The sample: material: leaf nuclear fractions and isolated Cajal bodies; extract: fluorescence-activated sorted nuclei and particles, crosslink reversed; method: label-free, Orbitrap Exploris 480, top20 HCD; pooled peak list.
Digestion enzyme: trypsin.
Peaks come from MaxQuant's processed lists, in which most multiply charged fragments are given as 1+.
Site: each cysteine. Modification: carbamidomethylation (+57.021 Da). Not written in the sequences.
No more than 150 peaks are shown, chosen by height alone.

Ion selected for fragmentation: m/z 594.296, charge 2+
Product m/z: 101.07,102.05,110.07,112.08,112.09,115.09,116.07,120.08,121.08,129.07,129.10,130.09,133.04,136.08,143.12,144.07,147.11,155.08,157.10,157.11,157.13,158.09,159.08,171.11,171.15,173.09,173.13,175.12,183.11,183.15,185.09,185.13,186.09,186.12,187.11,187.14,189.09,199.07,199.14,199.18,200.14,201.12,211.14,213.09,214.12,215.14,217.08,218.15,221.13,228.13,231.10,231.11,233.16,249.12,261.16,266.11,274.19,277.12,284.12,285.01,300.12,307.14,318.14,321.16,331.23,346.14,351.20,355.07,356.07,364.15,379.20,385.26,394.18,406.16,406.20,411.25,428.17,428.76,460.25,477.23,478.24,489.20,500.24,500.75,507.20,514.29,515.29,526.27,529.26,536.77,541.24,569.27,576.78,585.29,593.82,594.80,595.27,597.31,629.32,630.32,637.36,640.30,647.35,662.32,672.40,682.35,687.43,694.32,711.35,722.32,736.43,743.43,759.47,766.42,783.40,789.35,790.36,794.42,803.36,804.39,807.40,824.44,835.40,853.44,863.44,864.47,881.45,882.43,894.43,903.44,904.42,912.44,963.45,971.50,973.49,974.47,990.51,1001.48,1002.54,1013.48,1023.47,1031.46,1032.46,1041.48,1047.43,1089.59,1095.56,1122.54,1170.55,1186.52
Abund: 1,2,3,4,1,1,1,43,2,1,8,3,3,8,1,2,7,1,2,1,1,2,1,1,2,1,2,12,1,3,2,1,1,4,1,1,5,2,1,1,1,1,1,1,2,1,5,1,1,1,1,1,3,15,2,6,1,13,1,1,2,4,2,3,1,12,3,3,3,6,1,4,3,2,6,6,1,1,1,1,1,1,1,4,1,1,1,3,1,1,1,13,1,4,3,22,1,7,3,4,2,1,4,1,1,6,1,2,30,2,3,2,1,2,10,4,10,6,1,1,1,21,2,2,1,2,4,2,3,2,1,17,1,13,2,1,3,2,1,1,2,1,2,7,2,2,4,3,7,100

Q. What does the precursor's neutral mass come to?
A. The value is 1186.577 Da, the product of (m/z − 1.00728) and 2.

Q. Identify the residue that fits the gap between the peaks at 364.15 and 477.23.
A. With a residue mass of 113.08, leucine or isoleucine (L/I) matches the gap of 113.08.

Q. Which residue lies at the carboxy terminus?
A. That is arginine (R).

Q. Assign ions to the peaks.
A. 175.12 = y1; 274.19 = y2; 411.25 = y3; 526.27 = y4; 597.31 = y5; 711.35 = y6; 824.44 = y7; 971.50 = y8; 217.08 = b2; 364.15 = b3; 477.23 = b4; 157.11 = y1-H2O; 158.09 = y1-NH3; 694.32 = y6-NH3; 199.07 = b2-H2O; 346.14 = b3-H2O; 189.09 = a2; 585.29 = parent-H2O²⁺; 110.07 = imm(H); 112.09 = imm(R-NH3); 120.08 = imm(F); 121.08 = imm(F) M+1

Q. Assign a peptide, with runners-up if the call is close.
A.
#1 DTFLNADHVR: 0.99

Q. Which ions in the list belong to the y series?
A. y1, y2, y3, y4, y5, y6, y7 and y8.

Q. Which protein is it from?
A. Intron-binding protein aquarius isoform X1 (LOC104213116, A0A1U7UXT2, Nicotiana sylvestris), residues 779 to 788; number of other genes with the same peptide: 2.

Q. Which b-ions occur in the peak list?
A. b2, b3 and b4.